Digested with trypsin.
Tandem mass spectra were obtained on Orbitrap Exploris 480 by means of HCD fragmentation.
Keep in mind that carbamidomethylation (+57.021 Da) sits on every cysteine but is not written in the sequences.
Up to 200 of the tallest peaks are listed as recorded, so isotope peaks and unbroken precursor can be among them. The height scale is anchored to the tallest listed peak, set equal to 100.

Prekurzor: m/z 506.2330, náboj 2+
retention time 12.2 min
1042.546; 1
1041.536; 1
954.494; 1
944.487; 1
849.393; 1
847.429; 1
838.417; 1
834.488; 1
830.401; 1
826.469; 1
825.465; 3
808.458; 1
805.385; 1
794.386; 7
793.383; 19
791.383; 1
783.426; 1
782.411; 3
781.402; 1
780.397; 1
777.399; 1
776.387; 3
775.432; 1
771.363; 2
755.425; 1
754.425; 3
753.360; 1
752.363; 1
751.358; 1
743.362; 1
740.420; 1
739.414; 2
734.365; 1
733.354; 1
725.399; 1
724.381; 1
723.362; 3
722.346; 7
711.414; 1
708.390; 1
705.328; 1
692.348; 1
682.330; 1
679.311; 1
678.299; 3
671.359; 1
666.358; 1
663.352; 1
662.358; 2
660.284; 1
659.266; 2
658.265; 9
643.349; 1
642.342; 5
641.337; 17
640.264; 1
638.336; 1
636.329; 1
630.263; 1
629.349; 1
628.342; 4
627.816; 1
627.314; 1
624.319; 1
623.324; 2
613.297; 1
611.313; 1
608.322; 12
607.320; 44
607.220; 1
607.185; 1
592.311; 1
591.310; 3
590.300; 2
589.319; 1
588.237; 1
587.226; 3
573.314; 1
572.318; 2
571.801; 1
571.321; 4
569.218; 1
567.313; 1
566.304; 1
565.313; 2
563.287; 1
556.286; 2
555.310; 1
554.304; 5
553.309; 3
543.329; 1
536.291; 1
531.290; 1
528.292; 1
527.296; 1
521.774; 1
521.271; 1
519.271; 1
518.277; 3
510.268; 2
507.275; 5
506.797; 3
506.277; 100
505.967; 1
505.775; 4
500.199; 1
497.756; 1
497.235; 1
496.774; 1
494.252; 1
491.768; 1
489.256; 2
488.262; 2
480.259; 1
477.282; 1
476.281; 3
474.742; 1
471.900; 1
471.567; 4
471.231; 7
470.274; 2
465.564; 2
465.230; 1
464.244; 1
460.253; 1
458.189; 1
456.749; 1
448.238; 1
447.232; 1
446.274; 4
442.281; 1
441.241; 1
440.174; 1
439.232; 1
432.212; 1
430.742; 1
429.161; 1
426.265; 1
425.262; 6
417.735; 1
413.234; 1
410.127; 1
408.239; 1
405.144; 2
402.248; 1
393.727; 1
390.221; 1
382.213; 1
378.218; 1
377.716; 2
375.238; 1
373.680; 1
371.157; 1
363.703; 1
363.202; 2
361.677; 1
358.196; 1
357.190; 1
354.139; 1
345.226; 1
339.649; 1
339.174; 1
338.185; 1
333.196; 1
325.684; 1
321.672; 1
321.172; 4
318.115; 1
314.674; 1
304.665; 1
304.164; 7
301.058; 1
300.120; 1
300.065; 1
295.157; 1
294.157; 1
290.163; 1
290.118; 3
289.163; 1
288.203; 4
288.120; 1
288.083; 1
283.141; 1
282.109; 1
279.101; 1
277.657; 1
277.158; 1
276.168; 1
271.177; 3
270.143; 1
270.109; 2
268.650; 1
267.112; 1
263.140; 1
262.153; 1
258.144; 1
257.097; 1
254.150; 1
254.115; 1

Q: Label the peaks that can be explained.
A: 270.143 (int(PAT)), 290.118 (b3), 295.157 (y5-18^2), 304.164 (y5^2), 304.665 (y5^2 iso1), 338.185 (y2), 361.677 (y6^2), 405.144 (b4), 439.232 (y3), 510.268 (y4), 590.300 (y5-17), 607.320 (y5), 608.322 (y5 iso1), 705.328 (y6-17), 722.346 (y6), 793.383 (y7), 794.386 (y7 iso1)

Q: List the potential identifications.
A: SMADPATYR, probability 0.99

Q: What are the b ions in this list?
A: b3 and b4.

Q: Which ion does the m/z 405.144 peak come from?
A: For m/z 405.144, the assignment is b4: the first 4 residues (SMAD), charge 1+.

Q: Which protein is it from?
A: Pyruvate dehydrogenase E1 component subunit alpha (pdhA, A0AAE6FZ56), residues 262 to 270.

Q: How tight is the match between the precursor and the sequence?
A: That is an error of +2.3 ppm, since the calculated m/z is 506.2318.